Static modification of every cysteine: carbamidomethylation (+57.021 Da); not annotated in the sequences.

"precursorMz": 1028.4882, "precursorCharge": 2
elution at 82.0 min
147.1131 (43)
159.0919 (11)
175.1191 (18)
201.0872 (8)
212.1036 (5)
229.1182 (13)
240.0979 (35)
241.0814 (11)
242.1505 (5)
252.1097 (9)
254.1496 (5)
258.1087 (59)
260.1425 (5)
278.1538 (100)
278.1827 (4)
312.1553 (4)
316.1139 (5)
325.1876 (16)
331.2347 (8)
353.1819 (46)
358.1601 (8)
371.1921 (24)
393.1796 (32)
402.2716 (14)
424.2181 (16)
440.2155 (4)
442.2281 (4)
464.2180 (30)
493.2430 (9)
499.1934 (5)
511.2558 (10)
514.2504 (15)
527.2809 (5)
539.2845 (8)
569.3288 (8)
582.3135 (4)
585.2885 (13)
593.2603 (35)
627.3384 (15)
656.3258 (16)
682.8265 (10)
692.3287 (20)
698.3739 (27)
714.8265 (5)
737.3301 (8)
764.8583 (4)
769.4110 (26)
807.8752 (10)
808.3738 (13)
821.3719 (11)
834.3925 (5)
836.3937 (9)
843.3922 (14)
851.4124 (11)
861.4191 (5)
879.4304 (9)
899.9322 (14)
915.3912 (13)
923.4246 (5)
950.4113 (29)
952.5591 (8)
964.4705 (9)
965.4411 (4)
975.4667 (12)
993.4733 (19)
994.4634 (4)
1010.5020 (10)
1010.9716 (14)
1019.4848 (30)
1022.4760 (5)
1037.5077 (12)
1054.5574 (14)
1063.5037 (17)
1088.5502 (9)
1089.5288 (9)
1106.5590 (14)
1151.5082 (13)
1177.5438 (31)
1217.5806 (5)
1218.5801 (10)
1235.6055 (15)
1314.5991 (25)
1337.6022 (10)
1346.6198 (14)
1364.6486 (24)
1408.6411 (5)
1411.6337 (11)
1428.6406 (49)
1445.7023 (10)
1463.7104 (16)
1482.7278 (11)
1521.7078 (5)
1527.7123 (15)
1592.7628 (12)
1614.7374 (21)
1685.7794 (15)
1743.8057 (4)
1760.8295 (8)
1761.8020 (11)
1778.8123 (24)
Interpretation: EQLASVNHNIEEVEADMK, probability 0.99
Modified residues: none; Chemical formula: C85H138N24O33S; Mass error: +1.9 ppm; Bond coverage: 16 of 17; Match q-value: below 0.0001; Taxon: Mus musculus; Neutral mass: 2054.962 Da; Stretches of unproven order: E1-Q2
Fragment matches: y1 at 147.1131, int(EA) at 201.0872, int(EV) at 229.1182, b2-H2O at 240.0979, b2-NH3 at 241.0814, int(QL) at 242.1505, int(NH) at 252.1097, b2 at 258.1087, y2-H2O at 260.1425, y2 at 278.1538, int(EAD) at 316.1139, b3-H2O at 353.1819, int(EEV) at 358.1601, b3 at 371.1921, y3 at 393.1796, b4-H2O at 424.2181, b4 at 442.2281, y4 at 464.2180, b5-H2O at 511.2558, y5 at 593.2603, b12^2+ at 682.8265, y6 at 692.3287, y12^2+ at 714.8265, y14^2+ at 807.8752, y14^2+ isotope at 808.3738, y7 at 821.3719, y15-H2O^2+ at 834.3925, y15^2+ at 843.3922, b8-H2O at 861.4191, b8 at 879.4304, y16^2+ at 899.9322, y8 at 950.4113, b9-H2O at 975.4667, b9 at 993.4733, precursor-H2O^2+ at 1019.4848, y9 at 1063.5037, b10-H2O at 1088.5502, b10-NH3 at 1089.5288, b10 at 1106.5590, y10 at 1177.5438, b11-H2O at 1217.5806, b11-NH3 at 1218.5801, b11 at 1235.6055, y11 at 1314.5991, b12-H2O at 1346.6198, b12 at 1364.6486, y12 at 1428.6406, b13-H2O at 1445.7023, b13 at 1463.7104, y13 at 1527.7123, b14 at 1592.7628, y14 at 1614.7374, y15 at 1685.7794, b16-NH3 at 1761.8020, b16 at 1778.8123

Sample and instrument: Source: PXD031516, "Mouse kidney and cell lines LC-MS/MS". Taxon: Mus musculus. Sample details: genotype: wild type. Protease used: trypsin. Ion dissociation was performed by HCD.